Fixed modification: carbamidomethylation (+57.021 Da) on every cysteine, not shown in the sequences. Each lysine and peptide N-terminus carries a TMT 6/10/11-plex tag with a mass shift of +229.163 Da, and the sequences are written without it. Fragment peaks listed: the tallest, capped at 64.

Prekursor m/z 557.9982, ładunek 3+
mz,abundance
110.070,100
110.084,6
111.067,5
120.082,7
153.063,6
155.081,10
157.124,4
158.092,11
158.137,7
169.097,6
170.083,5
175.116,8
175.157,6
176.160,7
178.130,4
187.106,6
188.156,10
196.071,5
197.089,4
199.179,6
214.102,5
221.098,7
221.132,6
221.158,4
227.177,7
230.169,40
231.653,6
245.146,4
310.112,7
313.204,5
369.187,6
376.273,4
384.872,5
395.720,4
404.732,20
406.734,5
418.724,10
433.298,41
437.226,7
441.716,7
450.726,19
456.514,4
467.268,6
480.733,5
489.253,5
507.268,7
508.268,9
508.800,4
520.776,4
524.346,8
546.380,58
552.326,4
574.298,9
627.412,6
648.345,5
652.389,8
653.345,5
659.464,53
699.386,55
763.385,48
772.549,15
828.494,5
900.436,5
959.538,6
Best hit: M(+15.99)ITGDHLLIGK
Estimated probability: 99%
Elemental formula: C69[13C]8H132N16[15N]2O20S; Matched intensity: 61%; Cleavages seen: 6 of 10; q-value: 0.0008
Matched peaks: y1 376.273, y2 433.298, y3 546.380, y4 659.464, y5 772.549, b5 763.385, b6 900.436, b6²⁺ 450.726, b7²⁺ 507.268, b5-CH4SO 699.386, b6-H2O²⁺ 441.716, p-NH3³⁺ 552.326, internal LL-CO 199.179, internal LL 227.177, internal GDH 310.112, imm. H 110.070, intact tag 230.169

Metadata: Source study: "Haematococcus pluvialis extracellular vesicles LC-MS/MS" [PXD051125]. The sample: organism: Haematococcus pluvialis; material: extracellular vesicles from culture medium; treatment: high light (350 µmol/m2/s) and sodium acetate (45 mM) stress; extract: exosome protein extraction kit, tryptic peptides; method: TMT labelling, HPLC fractionation, LC-MS/MS. The enzyme used for digestion was trypsin.